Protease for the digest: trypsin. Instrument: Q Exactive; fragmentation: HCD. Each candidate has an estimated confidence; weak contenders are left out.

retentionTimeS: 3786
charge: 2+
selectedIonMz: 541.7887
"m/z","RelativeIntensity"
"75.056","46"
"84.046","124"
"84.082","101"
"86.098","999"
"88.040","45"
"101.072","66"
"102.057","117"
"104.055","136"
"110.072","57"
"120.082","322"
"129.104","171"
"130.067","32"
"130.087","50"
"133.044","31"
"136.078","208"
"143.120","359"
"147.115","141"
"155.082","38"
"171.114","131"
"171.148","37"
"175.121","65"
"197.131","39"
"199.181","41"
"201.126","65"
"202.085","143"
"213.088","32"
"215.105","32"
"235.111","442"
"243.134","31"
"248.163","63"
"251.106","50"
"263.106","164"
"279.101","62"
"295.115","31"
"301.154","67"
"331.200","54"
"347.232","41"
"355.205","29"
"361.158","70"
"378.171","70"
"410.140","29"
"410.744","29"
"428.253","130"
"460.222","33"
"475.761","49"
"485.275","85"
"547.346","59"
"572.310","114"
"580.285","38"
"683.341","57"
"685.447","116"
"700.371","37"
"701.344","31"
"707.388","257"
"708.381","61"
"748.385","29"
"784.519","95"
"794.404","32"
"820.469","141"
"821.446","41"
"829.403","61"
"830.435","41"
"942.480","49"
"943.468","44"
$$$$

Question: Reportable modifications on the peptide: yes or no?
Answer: Yes, carbamidomethylation on C4.

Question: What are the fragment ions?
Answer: {"86.098": "immonium L/I", "235.111": "a2", "120.082": "immonium F", "707.388": "y6", "129.104": "y1-H2O", "263.106": "b2", "147.115": "y1", "820.469": "y7", "84.082": "immonium K-NH3", "361.158": "int IC[+57.0215]S", "201.126": "int SL", "248.163": "y2", "547.346": "y5", "130.087": "y1-NH3", "475.761": "y8-NH3²⁺", "88.040": "a1", "347.232": "y3", "133.044": "immonium C(cam)", "410.744": "y7²⁺"}

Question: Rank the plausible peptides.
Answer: {"DFIC[+57.0215]SLVTK": "99%"}

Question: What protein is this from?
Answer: HEAT repeat-containing protein 1 (HEATR1, Q9H583), residues 190 to 198.

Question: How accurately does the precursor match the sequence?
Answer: Taking 541.7812 as the calculated m/z, the error equals +13.9 ppm.